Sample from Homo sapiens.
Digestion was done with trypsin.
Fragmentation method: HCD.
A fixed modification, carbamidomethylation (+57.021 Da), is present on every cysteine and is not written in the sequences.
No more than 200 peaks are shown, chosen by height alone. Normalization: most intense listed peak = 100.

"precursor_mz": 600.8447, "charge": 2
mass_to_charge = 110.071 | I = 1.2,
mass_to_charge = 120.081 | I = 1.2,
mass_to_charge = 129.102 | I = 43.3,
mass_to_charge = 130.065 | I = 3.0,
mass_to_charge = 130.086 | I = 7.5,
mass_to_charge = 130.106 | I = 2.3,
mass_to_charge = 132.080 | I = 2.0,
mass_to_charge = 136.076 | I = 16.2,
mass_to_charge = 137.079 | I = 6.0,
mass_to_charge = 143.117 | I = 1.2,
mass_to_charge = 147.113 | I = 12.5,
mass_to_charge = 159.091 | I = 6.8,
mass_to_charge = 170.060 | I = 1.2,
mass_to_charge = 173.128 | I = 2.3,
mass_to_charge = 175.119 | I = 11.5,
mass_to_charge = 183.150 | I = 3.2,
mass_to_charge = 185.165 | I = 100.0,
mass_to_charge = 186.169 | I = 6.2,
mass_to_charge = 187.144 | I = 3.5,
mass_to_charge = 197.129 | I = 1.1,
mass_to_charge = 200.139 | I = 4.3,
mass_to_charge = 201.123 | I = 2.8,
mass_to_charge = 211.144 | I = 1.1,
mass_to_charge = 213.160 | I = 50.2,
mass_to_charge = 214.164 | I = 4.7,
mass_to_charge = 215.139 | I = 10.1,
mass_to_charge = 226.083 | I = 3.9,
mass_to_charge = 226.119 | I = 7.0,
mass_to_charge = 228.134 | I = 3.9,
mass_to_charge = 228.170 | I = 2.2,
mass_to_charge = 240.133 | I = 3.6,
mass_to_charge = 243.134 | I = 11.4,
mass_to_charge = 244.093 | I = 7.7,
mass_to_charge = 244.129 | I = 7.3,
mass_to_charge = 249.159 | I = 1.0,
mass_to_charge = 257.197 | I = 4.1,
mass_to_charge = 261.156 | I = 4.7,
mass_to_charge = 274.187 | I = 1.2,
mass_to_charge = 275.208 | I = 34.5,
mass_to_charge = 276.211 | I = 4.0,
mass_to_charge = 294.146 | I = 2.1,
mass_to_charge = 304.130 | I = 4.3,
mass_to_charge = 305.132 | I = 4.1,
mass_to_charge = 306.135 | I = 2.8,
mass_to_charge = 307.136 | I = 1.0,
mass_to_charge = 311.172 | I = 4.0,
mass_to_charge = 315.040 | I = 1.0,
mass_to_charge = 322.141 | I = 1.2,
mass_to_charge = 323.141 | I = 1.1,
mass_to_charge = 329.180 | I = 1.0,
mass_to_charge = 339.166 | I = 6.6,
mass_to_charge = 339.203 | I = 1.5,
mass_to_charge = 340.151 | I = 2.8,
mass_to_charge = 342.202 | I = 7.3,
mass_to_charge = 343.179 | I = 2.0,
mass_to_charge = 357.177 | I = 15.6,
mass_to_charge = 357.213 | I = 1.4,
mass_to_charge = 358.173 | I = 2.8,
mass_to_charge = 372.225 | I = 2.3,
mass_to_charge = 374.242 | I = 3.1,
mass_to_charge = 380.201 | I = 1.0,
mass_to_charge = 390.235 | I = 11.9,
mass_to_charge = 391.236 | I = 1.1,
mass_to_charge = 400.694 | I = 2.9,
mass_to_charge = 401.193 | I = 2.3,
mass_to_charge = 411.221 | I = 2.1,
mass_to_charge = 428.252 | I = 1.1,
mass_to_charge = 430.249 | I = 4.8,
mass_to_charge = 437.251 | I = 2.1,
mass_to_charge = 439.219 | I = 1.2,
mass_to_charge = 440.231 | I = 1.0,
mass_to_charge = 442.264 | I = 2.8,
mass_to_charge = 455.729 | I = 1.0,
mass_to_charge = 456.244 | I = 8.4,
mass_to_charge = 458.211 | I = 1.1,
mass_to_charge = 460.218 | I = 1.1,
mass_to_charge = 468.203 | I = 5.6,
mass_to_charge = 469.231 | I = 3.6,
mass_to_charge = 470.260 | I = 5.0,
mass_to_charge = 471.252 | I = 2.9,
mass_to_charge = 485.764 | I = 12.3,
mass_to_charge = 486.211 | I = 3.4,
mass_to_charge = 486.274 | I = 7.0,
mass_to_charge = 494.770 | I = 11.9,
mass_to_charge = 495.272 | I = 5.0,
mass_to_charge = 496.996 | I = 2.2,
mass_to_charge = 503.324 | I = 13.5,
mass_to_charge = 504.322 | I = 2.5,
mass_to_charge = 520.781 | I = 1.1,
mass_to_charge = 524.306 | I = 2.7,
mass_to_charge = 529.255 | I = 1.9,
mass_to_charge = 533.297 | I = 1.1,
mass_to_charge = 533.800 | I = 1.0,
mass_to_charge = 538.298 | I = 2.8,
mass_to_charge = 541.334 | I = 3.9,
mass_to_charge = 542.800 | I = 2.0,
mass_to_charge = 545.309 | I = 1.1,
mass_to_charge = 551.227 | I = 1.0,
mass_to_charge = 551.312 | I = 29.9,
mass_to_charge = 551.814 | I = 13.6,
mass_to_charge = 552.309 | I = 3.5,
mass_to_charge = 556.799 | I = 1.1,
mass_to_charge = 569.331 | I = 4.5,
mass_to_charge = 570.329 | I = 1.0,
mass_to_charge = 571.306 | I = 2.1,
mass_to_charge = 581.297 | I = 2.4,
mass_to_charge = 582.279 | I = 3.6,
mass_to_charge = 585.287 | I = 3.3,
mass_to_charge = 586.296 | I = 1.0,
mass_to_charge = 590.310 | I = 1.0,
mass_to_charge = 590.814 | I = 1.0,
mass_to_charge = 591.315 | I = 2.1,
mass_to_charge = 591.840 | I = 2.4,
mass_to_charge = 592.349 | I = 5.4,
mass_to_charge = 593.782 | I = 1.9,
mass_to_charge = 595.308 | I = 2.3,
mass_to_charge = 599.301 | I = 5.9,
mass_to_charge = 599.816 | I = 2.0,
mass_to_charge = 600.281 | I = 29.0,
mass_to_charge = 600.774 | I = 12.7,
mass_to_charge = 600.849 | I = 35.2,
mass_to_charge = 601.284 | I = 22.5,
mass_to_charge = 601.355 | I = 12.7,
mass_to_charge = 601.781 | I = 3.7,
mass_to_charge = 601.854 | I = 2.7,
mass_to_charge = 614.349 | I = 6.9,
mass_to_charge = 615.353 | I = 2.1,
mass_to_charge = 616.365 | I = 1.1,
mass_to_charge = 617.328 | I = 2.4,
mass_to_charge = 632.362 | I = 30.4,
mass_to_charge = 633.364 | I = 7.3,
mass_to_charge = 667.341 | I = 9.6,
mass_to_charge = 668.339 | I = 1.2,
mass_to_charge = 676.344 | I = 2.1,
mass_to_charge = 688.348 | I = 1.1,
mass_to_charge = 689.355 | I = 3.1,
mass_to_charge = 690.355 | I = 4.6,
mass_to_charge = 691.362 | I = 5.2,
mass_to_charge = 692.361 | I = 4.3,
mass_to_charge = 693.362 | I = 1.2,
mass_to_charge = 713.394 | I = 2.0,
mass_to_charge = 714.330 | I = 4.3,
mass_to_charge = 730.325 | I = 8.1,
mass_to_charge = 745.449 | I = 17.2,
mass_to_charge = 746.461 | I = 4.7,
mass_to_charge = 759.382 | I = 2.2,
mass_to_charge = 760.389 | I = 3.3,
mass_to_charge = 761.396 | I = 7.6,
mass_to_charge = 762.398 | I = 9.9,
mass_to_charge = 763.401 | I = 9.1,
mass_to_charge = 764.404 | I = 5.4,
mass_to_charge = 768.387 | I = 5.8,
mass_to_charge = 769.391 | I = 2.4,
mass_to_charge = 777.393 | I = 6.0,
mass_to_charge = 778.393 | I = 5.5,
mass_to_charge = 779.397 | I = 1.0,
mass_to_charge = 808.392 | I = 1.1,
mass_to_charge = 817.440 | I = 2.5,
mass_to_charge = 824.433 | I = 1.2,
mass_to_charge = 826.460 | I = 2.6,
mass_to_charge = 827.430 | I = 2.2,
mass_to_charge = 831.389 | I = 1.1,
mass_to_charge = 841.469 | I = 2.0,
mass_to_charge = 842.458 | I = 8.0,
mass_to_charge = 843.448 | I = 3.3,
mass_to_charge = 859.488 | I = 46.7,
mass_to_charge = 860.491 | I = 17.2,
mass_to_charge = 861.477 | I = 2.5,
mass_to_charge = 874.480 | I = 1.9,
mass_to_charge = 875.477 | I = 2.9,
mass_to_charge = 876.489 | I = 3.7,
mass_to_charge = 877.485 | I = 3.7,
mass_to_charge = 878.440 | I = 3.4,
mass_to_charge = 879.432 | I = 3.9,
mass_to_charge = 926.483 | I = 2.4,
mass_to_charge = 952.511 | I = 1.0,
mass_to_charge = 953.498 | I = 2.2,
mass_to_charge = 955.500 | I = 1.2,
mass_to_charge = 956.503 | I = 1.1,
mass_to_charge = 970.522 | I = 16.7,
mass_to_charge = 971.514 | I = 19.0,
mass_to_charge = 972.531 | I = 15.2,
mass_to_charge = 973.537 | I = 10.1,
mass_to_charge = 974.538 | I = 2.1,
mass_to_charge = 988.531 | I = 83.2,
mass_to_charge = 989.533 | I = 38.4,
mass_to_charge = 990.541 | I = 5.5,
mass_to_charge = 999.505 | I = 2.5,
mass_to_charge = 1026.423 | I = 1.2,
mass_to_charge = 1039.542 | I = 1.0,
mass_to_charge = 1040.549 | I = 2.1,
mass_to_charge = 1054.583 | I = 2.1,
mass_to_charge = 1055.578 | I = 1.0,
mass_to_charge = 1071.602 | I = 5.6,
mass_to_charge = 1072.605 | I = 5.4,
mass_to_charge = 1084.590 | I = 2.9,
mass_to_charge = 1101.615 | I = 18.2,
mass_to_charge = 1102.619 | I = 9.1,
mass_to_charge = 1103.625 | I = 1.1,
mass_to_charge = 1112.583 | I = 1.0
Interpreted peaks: y1 +K = 147.113 | y2 +K = 275.208 | y3 +N(+0.98) = 390.235 | y4 +L = 503.324 | y5 +E = 632.362 | y6 +I = 745.449 | y7 +N = 859.488 | y7++ = 430.249 | y8 +E = 988.531 | y8++ = 494.770 | y9 +L = 1101.615 | y9++ = 551.312 | b2 +VL = 213.160 | b3 +E = 342.202 | b4 +N = 456.244 | b5 +I = 569.331 | b8 +ELN(+0.98) = 926.483 | b9 +K = 1054.583 | y1-H2O = 129.102 | y1-NH3 = 130.086 | y2-H2O = 257.197 | y3-H2O = 372.225 | y5-H2O = 614.349 | y7-NH3 = 842.458 | y8-H2O = 970.522 | y8-H2O++ = 485.764 | y9-NH3 = 1084.590 | y9-NH3++ = 542.800 | b4-NH3 = 439.219 | b5-NH3 = 552.309 | a2 = 185.165 | a4 = 428.252 | a5 = 541.334 | precursor-H2O++ = 591.840 | precursor++ = 600.849 | NI-CO internal = 200.139 | LE-CO internal = 215.139 | EN-H2O internal = 226.083 | NI internal = 228.134 | LE internal = 243.134 | EN internal = 244.093 | N(+0.98)K internal = 244.129 | LEN-H2O internal = 339.166 | LEN internal = 357.177 | LN(+0.98)K internal = 357.213 | LENI internal = 470.260 | y1-H2O M+1 = 130.106 | a2 M+1 = 186.169 | b2 M+1 = 214.164 | y2 M+1 = 276.211 | y3 M+1 = 391.236 | y8++ M+1 = 495.272 | y9++ M+1 = 551.814 | b5 M+1 = 570.329 | precursor++ M+1 = 601.355 | precursor++ M+2 = 601.854 | y5-H2O M+1 = 615.353 | y5 M+1 = 633.364 | y7 M+1 = 860.491 | y8 M+1 = 989.533 | y8 M+2 = 990.541 | b9 M+1 = 1055.578 | y9 M+1 = 1102.619 | y9 M+2 = 1103.625
Leading candidate: VLENIELN(+0.98)KK
Estimated probability: 0.99
Competing matches: none
Theoretical neutral mass: 1199.6762 Da
Precursor mass error: -1.1 ppm
Matched intensity: 63%
Organism: Homo sapiens
Order not fixed by the main ion series: none